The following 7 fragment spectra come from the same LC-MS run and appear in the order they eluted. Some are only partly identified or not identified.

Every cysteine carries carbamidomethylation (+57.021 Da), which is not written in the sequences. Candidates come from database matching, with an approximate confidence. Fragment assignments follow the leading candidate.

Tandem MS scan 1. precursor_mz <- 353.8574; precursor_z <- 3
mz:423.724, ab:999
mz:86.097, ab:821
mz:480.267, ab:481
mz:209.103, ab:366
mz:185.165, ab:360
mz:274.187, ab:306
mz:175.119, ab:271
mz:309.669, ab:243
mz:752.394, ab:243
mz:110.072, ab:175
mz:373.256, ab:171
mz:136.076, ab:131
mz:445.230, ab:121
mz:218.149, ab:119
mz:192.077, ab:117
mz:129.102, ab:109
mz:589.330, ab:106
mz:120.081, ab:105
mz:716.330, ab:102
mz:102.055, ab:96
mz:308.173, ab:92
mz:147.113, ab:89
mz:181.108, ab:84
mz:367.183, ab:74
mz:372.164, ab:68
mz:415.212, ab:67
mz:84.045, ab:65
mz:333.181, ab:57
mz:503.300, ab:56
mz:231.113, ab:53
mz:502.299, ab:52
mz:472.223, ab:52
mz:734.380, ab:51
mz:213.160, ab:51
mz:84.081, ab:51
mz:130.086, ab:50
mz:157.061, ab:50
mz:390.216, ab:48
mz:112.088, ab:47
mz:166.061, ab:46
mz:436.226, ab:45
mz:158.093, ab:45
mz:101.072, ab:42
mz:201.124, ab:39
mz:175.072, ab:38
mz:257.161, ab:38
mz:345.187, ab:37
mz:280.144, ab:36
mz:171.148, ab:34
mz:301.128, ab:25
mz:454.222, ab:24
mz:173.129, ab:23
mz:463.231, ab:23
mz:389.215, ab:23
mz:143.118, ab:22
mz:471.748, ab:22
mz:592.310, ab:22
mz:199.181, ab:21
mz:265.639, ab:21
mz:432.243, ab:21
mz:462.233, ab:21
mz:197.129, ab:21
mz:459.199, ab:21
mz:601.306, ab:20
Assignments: immonium L/I at 86.097 | immonium H at 110.072 | immonium R-NH3 at 112.088 | immonium Y at 136.076 | a2 at 143.118 | y1-NH3 at 158.093 | y1 at 175.119 | b3 at 308.173 | internal-AHY at 372.164 | y7-H2O(2+) at 436.226 | y7(2+) at 445.230 | internal-AHYS at 459.199 | y8-H2O(2+) at 471.748 | y4 at 502.299 | y5 at 589.330 | y6-H2O at 734.380 | y6 at 752.394
Leading candidate: VAHYSE(me)LAR
Certainty: tentative, 60%

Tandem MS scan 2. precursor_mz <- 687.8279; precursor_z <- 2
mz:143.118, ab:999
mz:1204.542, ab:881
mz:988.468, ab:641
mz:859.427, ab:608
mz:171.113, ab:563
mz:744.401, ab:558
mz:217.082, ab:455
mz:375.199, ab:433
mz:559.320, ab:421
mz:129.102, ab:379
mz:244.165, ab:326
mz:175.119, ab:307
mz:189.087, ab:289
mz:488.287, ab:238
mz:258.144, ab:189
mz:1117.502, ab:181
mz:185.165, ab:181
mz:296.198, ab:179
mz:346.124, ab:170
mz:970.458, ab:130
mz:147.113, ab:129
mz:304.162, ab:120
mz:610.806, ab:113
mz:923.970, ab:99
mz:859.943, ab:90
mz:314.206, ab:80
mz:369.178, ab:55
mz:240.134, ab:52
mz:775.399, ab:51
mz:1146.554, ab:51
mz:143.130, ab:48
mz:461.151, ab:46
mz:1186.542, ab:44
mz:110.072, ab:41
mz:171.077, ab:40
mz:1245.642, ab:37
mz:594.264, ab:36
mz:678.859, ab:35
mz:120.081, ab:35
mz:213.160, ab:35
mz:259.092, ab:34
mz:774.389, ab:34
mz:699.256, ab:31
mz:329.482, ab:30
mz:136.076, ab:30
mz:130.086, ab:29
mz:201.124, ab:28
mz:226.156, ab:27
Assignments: no ion series assigned
Leading candidate: no peptide assigned

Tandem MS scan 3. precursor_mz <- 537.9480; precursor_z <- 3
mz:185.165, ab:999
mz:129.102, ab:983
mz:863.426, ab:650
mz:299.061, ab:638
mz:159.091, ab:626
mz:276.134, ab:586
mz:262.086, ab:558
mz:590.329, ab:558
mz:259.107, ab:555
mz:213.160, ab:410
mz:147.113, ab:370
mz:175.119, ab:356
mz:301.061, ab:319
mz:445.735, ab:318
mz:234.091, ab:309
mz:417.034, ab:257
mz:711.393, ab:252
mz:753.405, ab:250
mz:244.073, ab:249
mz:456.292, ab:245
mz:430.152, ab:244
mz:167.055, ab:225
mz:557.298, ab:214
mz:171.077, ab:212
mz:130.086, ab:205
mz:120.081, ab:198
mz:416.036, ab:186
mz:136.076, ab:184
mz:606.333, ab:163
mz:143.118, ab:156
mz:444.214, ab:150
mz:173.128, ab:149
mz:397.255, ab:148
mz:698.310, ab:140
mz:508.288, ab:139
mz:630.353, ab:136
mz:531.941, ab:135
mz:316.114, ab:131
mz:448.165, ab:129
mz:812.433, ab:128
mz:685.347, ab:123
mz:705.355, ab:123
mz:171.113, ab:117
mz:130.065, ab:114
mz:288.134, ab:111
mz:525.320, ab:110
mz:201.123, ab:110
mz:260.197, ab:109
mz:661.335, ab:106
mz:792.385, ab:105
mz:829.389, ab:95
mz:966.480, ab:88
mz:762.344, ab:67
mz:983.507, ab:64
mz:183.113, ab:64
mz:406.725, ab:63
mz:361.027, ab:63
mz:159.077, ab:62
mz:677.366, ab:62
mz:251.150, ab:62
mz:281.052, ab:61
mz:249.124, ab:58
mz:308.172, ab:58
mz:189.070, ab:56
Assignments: y1-H2O at 129.102 | y1-NH3 at 130.086 | y1 at 147.113 | immonium W at 159.091 | b2-NH3 at 183.113 | y2 at 260.197 | internal-AED at 316.114 | y3 at 397.255 | y6(2+) at 406.725 | b4 at 444.214 | y4-NH3 at 508.288 | y4 at 525.320 | parent-NH3(3+) at 531.941 | b5 at 557.298 | b7 at 685.347 | y5 at 711.393 | y6 at 812.433 | y8-NH3 at 966.480 | y8 at 983.507
Leading candidate: KAEDLAGNTWQHLK isolated at M+1
Certainty: confident, 99%

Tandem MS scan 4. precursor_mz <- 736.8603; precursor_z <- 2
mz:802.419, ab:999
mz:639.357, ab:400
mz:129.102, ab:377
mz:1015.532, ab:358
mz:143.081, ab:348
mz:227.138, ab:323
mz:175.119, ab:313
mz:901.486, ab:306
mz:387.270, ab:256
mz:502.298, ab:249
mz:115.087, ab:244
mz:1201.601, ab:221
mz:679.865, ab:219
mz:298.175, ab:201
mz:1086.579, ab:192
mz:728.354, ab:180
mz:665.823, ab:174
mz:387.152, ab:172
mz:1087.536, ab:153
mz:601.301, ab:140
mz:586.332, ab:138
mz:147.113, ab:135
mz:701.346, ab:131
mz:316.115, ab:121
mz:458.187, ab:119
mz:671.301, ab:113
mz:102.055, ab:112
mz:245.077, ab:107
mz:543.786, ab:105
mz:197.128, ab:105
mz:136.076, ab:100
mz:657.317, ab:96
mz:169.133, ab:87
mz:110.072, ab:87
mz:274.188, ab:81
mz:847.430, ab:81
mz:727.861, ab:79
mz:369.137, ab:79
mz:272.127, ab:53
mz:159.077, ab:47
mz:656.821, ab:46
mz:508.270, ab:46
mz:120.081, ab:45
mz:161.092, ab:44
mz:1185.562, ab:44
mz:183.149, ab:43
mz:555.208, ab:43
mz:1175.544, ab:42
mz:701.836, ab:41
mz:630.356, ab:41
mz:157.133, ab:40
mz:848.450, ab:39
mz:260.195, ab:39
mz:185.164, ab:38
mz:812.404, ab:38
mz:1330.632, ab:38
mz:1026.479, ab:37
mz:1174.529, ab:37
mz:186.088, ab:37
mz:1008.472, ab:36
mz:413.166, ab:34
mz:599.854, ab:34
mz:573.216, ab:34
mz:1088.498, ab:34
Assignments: no ion series assigned
Leading candidate: no peptide assigned

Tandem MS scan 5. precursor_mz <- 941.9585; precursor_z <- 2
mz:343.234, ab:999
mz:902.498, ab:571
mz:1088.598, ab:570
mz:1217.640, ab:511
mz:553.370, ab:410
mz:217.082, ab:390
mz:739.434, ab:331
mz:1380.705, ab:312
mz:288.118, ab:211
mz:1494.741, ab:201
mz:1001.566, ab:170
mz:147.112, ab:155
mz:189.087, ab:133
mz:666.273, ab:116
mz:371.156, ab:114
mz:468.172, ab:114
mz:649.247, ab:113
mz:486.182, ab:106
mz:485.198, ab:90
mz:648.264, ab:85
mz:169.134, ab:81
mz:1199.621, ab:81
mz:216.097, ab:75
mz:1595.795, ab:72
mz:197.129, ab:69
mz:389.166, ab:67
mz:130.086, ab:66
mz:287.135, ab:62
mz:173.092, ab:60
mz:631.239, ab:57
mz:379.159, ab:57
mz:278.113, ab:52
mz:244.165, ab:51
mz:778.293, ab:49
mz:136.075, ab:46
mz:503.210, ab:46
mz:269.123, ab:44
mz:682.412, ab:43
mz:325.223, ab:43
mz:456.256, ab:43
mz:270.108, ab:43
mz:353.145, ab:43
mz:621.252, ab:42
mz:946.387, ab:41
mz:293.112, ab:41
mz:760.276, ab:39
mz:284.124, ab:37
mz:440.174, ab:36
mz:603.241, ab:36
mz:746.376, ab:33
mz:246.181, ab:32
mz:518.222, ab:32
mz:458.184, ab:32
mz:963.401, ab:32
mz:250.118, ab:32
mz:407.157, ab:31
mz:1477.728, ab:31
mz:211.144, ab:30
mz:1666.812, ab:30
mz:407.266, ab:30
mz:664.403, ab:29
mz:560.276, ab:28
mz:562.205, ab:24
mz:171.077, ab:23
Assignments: no ion series assigned
Leading candidate: not identified

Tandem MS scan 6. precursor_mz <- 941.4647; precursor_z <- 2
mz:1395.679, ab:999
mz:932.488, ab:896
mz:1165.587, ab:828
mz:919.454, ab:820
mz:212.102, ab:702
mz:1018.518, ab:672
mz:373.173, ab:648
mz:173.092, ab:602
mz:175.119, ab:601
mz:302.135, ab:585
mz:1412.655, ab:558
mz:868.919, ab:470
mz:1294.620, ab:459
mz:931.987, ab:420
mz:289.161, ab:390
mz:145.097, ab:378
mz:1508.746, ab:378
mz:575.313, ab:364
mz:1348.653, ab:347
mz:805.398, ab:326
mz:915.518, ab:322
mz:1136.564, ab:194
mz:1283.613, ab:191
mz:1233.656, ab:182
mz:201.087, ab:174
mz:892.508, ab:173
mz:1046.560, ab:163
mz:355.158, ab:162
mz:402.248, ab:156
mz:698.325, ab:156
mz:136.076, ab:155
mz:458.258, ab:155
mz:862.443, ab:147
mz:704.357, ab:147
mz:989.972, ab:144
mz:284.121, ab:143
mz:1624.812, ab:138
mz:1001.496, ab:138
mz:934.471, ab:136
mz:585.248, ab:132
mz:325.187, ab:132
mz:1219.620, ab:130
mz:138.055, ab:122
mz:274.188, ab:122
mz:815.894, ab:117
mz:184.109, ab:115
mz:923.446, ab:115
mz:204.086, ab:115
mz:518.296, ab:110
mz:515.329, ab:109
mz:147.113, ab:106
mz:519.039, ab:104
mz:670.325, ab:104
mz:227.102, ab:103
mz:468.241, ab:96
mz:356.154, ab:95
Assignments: y1 at 147.113 | internal-VDS at 302.135 | y5 at 518.296 | y6 at 575.313 | b7-H2O at 698.325 | y7 at 704.357 | y8 at 805.398 | y9 at 919.454 | y10-NH3 at 1001.496 | y10 at 1018.518 | y11 at 1165.587 | y12 at 1294.620 | y13-NH3 at 1348.653
Leading candidate: TVDSLAEFVNTEGGTNVK isolated at M+1
Certainty: confident, 99%

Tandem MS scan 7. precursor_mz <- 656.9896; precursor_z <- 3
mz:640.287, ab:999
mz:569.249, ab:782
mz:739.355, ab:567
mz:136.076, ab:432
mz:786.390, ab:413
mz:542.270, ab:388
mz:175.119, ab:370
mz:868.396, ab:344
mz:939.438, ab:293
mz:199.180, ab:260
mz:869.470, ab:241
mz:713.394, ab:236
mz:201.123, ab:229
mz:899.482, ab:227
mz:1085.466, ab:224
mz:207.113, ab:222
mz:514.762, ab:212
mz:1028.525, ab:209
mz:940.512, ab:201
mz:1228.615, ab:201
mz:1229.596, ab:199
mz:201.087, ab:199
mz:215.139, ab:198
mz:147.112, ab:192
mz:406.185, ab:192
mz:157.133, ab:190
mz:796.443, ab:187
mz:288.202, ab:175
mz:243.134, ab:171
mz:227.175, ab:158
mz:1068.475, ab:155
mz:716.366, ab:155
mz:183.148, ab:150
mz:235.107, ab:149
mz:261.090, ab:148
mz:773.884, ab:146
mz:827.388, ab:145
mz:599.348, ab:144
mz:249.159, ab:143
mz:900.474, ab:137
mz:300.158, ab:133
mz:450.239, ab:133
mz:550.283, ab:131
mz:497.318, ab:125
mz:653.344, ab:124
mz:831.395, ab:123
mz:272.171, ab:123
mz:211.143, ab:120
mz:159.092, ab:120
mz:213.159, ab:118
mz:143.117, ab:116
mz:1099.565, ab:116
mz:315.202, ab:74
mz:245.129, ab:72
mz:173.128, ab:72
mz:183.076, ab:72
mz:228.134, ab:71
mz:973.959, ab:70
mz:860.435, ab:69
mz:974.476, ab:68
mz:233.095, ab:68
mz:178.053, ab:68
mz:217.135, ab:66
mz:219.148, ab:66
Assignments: immonium Y at 136.076 | a2 at 157.133 | y1 at 175.119 | internal-EA-H2O at 183.076 | internal-EA at 201.087 | internal-AY-CO at 207.113 | internal-LE-CO at 215.139 | internal-PF-CO at 217.135 | internal-AY at 235.107 | internal-LE at 243.134 | internal-PF at 245.129 | internal-AEV at 300.158 | y3 at 406.185 | b8(2+) at 450.239 | b9(2+) at 514.762 | b5 at 542.270 | b10(2+) at 550.283 | y4 at 569.249 | y5 at 640.287 | y6 at 739.355 | b7 at 786.390 | y7 at 868.396 | b8 at 899.482 | y8 at 939.438 | b9 at 1028.525 | y9 at 1068.475 | b10 at 1099.565 | b11 at 1228.615
Leading candidate: LAHGYPFLEAEVAYCAR isolated at M+2
Certainty: confident, 99%

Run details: The protein sample was treated with trypsin for digestion. Analysis was carried out on Q Exactive HF.